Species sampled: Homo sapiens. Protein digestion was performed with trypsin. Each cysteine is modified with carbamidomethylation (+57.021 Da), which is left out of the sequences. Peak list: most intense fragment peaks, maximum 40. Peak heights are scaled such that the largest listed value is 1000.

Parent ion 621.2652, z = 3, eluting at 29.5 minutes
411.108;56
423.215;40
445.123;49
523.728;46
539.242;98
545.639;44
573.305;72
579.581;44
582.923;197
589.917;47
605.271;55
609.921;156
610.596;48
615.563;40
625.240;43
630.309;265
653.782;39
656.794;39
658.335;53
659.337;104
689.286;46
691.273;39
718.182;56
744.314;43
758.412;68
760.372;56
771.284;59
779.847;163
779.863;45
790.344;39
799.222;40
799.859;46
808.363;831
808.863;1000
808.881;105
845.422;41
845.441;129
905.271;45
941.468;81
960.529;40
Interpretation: DMGY(ph)GNWISKPQEEK, probability 99%
PTMs: phosphorylation on Y4; Formula: C78H117N20O29PS; Monoisotopic mass: 1860.7754 Da; Precursor mass error: -0.9 ppm; Bond coverage: 8 of 14; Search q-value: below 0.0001; Protein match: Double-stranded RNA-specific adenosine deaminase (ADAR, P55265); Protein's organism: Homo sapiens; Precursor neutral mass: 1860.774 Da; Residues the ladder does not order: G5-N6, W7-I8, P11-K15
Peak identities: 808.86 -> y13²⁺+i, 808.36 -> y13²⁺, 630.31 -> y5, 582.92 -> y14³⁺, 779.85 -> y12²⁺, 845.44 -> y7, 539.24 -> y13³⁺, 758.41 -> y6, 718.18 -> b6, 658.34 -> y11²⁺, 799.86 -> y13-NH3²⁺, 423.22 -> y7²⁺